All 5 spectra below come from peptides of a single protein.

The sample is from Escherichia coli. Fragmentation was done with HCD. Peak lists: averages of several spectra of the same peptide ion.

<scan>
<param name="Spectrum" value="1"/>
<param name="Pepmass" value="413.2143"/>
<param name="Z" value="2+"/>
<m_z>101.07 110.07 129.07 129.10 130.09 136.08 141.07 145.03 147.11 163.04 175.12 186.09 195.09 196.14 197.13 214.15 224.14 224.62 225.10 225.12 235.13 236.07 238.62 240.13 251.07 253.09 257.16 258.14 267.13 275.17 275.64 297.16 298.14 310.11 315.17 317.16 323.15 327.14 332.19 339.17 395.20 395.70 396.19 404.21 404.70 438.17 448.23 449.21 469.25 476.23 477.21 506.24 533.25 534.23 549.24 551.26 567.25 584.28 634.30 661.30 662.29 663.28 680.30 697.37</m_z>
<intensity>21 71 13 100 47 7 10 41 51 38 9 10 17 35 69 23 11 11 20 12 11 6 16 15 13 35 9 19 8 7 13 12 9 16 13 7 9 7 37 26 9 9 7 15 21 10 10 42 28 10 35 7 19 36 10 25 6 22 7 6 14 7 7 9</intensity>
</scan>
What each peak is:
- 147.11: y1
- 275.17: y2
- 332.19: y3
- 469.25: y4
- 235.13: y4(2+)
- 584.28: y5
- 697.37: y6
- 551.26: b5
- 129.10: y1-H2O
- 130.09: y1-NH3
- 257.16: y2-H2O
- 258.14: y2-NH3
- 315.17: y3-NH3
- 567.25: y5-NH3
- 224.14: b2-H2O
- 225.12: b2-NH3
- 339.17: b3-H2O
- 476.23: b4-H2O
- 477.21: b4-NH3
- 238.62: b4-H2O(2+)
- 533.25: b5-H2O
- 534.23: b5-NH3
- 267.13: b5-H2O(2+)
- 661.30: b6-H2O
- 662.29: b6-NH3
- 101.07: a1
- 214.15: a2
- 404.21: precursor-H2O(2+)
- 404.70: precursor-NH3(2+)
- 186.09: GQ internal
- 195.09: HG internal
- 225.10: DH-CO internal
- 253.09: DH internal
- 310.11: DHG internal
- 323.15: HGQ internal
- 438.17: DHGQ internal
- 110.07: imm H
Peptide call: QLDHGQK
Match probability: 0.99
Could also be: none

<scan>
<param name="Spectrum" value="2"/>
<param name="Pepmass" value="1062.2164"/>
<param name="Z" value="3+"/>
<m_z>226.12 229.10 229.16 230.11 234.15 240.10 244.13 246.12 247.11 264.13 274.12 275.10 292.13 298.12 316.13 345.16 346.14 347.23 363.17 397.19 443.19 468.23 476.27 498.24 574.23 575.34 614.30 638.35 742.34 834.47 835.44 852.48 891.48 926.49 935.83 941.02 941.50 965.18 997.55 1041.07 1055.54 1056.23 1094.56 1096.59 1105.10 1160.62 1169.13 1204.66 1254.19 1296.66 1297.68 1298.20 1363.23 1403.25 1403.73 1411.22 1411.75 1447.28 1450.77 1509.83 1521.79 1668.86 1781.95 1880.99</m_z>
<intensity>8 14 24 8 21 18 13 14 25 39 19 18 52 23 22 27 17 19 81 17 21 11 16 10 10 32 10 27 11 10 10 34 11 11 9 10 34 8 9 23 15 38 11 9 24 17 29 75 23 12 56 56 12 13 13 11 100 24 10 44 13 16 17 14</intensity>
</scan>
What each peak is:
- 234.15: y2
- 347.23: y3
- 476.27: y4
- 575.34: y5
- 1094.56: y10
- 1450.77: y13
- 1521.79: y14
- 1668.86: y15
- 1781.95: y16
- 891.48: y16(2+)
- 1880.99: y17
- 941.02: y17(2+)
- 997.55: y18(2+)
- 1041.07: y19(2+)
- 1105.10: y20(2+)
- 1169.13: y21(2+)
- 1204.66: y22(2+)
- 1254.19: y23(2+)
- 1297.68: y24(2+)
- 1363.23: y25(2+)
- 1411.75: y26(2+)
- 941.50: y26(3+)
- 1447.28: y27(2+)
- 965.18: y27(3+)
- 292.13: b2
- 363.17: b3
- 1096.59: y20-NH3(2+)
- 1160.62: y21-NH3(2+)
- 1403.25: y26-NH3(2+)
- 274.12: b2-H2O
- 275.10: b2-NH3
- 345.16: b3-H2O
- 346.14: b3-NH3
- 443.19: b4-NH3
- 574.23: b5-NH3
- 1296.66: b24-H2O(2+)
- 1411.22: b26-NH3(2+)
- 264.13: a2
- 1056.23: precursor-H2O(3+)
- 229.10: PM internal
- 298.12: PMS-H2O internal
- 316.13: PMS internal
- 614.30: PMSVAQ internal
- 1298.20: y24(2+) isotope
Peptide call: QYAPMSVAQQSLVLFAAERGYLADVELSK
Match probability: 0.99
Could also be: none

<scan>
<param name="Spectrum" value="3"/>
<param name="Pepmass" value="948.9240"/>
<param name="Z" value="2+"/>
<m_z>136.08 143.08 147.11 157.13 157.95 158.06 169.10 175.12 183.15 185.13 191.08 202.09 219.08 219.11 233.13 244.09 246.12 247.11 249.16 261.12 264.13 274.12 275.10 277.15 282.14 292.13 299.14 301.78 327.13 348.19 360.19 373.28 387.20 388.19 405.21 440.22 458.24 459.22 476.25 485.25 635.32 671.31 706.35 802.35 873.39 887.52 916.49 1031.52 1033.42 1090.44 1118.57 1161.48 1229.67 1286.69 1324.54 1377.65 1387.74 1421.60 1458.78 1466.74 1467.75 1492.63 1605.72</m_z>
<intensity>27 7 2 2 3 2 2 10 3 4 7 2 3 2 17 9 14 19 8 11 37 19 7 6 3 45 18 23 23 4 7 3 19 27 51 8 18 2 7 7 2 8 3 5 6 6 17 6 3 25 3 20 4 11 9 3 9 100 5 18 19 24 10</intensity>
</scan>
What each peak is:
- 175.12: y1
- 485.25: y3
- 671.31: y5
- 802.35: y6
- 873.39: y7
- 1033.42: y8
- 1090.44: y9
- 1161.48: y10
- 1324.54: y11
- 1421.60: y12
- 1492.63: y13
- 1605.72: y14
- 292.13: b2
- 405.21: b3
- 476.25: b4
- 274.12: b2-H2O
- 275.10: b2-NH3
- 387.20: b3-H2O
- 388.19: b3-NH3
- 458.24: b4-H2O
- 459.22: b4-NH3
- 264.13: a2
- 157.13: LA-CO internal
- 169.10: AP internal
- 185.13: LA internal
- 233.13: PY-CO internal
- 249.16: YL-CO internal
- 261.12: PY internal
- 277.15: YL internal
- 348.19: YLA internal
- 136.08: imm Y
Peptide call: QYLAPYAGC[+57.0215]AMGEYFR
Match probability: 0.99
Could also be: none

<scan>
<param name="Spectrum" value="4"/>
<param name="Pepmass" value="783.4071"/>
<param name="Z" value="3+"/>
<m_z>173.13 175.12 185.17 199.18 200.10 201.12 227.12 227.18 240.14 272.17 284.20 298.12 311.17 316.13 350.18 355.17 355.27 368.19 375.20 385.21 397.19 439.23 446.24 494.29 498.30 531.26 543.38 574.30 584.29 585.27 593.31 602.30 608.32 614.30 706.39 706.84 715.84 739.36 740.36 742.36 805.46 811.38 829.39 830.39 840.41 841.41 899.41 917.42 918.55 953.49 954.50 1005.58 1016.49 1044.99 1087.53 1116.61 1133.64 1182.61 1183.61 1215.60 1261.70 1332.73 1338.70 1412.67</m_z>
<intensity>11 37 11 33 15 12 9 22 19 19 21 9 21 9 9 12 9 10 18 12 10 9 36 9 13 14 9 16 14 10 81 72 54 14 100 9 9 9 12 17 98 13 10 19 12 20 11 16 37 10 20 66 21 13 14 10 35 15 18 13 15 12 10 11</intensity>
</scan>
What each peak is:
- 175.12: y1
- 375.20: y3
- 446.24: y4
- 593.31: y5
- 706.39: y6
- 805.46: y7
- 918.55: y8
- 1005.58: y9
- 1133.64: y10
- 1261.70: y11
- 1332.73: y12
- 240.14: b2
- 368.19: b3
- 531.26: b4
- 602.30: b5
- 830.39: b7
- 917.42: b8
- 1016.49: b9
- 1087.53: b10
- 1215.60: b11
- 715.84: b13(2+)
- 494.29: y9-H2O(2+)
- 1116.61: y10-NH3
- 584.29: b5-H2O
- 585.27: b5-NH3
- 899.41: b8-H2O
- 1412.67: b13-H2O
- 706.84: b13-H2O(2+)
- 574.30: a5
- 173.13: SL-CO internal
- 200.10: AQ internal
- 201.12: SL internal
- 298.12: PMS-H2O internal
- 316.13: PMS internal
- 614.30: PMSVAQ internal
Peptide call: Q[-17.0265]KQYAPMSVAQQSLVLFAAER
Match probability: 0.99
Could also be: none

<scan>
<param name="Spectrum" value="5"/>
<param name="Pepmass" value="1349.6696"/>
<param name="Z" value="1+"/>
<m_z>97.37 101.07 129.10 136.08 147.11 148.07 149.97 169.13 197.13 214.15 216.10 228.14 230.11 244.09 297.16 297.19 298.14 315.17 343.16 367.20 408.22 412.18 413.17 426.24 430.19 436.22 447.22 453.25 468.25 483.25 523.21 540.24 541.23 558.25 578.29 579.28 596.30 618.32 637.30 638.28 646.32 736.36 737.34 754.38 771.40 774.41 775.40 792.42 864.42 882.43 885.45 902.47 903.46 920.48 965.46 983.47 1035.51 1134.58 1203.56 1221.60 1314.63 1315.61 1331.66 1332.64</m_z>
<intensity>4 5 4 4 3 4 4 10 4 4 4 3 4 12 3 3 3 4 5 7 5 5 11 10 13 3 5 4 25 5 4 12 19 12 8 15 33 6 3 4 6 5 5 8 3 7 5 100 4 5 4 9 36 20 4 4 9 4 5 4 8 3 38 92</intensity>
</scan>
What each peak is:
- 147.11: y1
- 367.20: y3
- 468.25: y4
- 596.30: y5
- 792.42: y7
- 920.48: y8
- 1035.51: y9
- 1134.58: y10
- 1221.60: y11
- 216.10: b2
- 315.17: b3
- 430.19: b4
- 558.25: b5
- 754.38: b7
- 882.43: b8
- 983.47: b9
- 1203.56: b11
- 129.10: y1-H2O
- 774.41: y7-H2O
- 775.40: y7-NH3
- 902.47: y8-H2O
- 903.46: y8-NH3
- 637.30: b6-H2O
- 638.28: b6-NH3
- 736.36: b7-H2O
- 737.34: b7-NH3
- 864.42: b8-H2O
- 965.46: b9-H2O
- 101.07: a1
- 1331.66: precursor-H2O
- 1332.64: precursor-NH3
- 169.13: PV-CO internal
- 197.13: PV internal
- 228.14: VQ internal
- 230.11: QT internal
- 244.09: DQ internal
- 343.16: VDQ internal
- 426.24: PVQT internal
- 453.25: QPVQ internal
- 483.25: PVQTG internal
- 646.32: PVQTGY internal
- 136.08: imm Y
Peptide call: QSVDQPVQTGYK
Match probability: 0.99
Could also be: none

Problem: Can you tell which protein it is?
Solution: ATP synthase subunit alpha (atpA, P0ABB0).

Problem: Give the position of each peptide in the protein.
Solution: QSVDQPVQTGYK (140-151), QYLAPYAGCAMGEYFR (235-250), QLDHGQK (420-426), QKQYAPMSVAQQSLVLFAAER (433-453), QYAPMSVAQQSLVLFAAERGYLADVELSK (435-463).

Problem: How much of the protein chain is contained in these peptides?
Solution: 13% of the sequence (66 out of 513 residues).